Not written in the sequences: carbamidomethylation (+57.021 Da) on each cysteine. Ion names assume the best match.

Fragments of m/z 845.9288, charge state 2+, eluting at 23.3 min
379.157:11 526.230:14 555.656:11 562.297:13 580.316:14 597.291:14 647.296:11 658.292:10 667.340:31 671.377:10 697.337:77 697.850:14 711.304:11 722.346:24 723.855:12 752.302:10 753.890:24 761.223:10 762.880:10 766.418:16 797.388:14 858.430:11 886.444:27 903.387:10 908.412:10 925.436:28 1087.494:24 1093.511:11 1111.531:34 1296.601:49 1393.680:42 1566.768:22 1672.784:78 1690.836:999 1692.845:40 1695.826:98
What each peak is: 797.388 [y7]; 925.436 [y8]; 1111.531 [y10]; 1296.601 [y12]; 1393.680 [y13]; 697.337 [y13^2+]; 753.890 [y14^2+]; 580.316 [b6]; 667.340 [b7]; 766.418 [b8]; 908.412 [y8-NH3]; 1093.511 [y10-H2O]; 562.297 [b6-H2O]; 1690.836 [prec]
Possible identities:
- PSLPNASVQNGTQYSK (0.90)
PTMs: none; Elemental formula: C72H115N21O26; Monoisotopic mass: 1689.8322 Da; Error: +6.4 ppm; Intensity explained: 74%; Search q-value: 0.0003; Protein: Iron complex outermembrane recepter protein (SAMN05444388_11291, A0A1M5TY00); Peptide ends: one end was not made by the enzyme; Residues the ladder does not order: P1-S2, N5-A6, N10-K16

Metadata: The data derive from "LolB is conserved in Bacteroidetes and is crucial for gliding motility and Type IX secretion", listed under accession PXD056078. The sample originates from Flavobacterium johnsoniae. The enzyme used for digestion was trypsin. MS instrument: timsTOF Pro.